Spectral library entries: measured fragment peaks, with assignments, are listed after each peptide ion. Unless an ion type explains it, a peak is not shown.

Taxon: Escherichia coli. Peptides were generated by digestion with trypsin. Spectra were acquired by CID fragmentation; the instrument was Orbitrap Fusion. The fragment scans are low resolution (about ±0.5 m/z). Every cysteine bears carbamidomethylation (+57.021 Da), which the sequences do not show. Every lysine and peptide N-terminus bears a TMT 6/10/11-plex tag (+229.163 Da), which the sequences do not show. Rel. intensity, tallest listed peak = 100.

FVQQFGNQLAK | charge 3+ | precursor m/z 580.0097
376.27 = 21 "y1"
440.34 = 4 "b5^2"
447.31 = 54 "y2"
476.44 = 4 "b2"
503.78 = 3 "y7^2"
525.79 = 3 "b7^2"
560.36 = 18 "y3"
561.36 = 3 "y3 M+1"
589.88 = 25 "b8^2"
604.29 = 3 "b3"
646.43 = 100 "b9^2"
681.74 = 23 "b10^2 or y10^2"
732.37 = 8 "b4"
879.45 = 5 "b5"
936.43 = 2 "b6"
1050.53 = 2 "b7"
Certainty: confident, 99%

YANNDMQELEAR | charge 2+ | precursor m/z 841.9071
246.23 = 7 "y2"
365.23 = 4 "a1"
393.31 = 14 "b1"
464.26 = 7 "b2"
488.18 = 12 "y4"
578.33 = 8 "b3"
692.35 = 8 "b4"
745.35 = 5 "y6"
790.31 = 4 "b5-17"
807.37 = 96 "b5"
833.26 = 80 "p-18^2"
876.49 = 100 "y7"
938.39 = 15 "b6"
991.39 = 6 "y8"
1066.46 = 16 "b7"
1105.49 = 9 "y9"
1178.43 = 5 "b8-17"
1195.50 = 41 "b8"
1196.43 = 7 "b8 M+1"
1219.53 = 22 "y10"
1290.51 = 41 "y11"
1308.47 = 14 "b9"
1420.51 = 6 "b10-17"
1437.62 = 51 "b10"
1508.59 = 15 "b11"
Certainty: confident, 99%